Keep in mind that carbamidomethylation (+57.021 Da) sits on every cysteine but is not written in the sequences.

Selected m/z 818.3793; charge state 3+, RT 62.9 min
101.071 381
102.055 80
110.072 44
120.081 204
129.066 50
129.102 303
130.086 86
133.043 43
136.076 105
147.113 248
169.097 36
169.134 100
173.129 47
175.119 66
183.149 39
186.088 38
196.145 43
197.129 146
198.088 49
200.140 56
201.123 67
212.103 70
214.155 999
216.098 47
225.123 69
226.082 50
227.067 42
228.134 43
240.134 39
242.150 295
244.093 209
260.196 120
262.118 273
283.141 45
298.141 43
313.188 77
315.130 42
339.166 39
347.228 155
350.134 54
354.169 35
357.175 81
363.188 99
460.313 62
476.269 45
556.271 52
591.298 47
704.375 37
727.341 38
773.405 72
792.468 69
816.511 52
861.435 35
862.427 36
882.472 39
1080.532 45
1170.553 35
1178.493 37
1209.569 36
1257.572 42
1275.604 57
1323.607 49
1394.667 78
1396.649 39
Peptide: QLEN(+0.98)LEQQKYDDEDISEDIK
Estimated confidence: 40%
Lower-ranked matches: QLENLEQ(+0.98)QKYDDEDISEDIK - 25%; QLENLEQQ(+0.98)KYDDEDISEDIK - 20%; none of these - 15%
Positional isomers that this scan does not fully resolve.
Peak labels (first sequence):
a1: 101.071
imm E: 102.055
y1-H2O: 129.102
y1-NH3: 130.086
imm Y: 136.076
y1: 147.113
IS-CO internal: 173.129
IS internal: 201.123
a2: 214.155
b2-NH3: 225.123
b2: 242.150
y2: 260.196
b3-NH3: 354.169
y5: 591.298
y6: 704.375
y10: 1178.493
b10: 1275.604

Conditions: The sample originates from Homo sapiens. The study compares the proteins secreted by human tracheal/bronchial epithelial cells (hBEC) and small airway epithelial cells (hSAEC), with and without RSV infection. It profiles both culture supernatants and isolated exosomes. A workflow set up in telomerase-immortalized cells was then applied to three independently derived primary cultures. The protein sample was treated with trypsin for digestion. The method of fragmentation was HCD.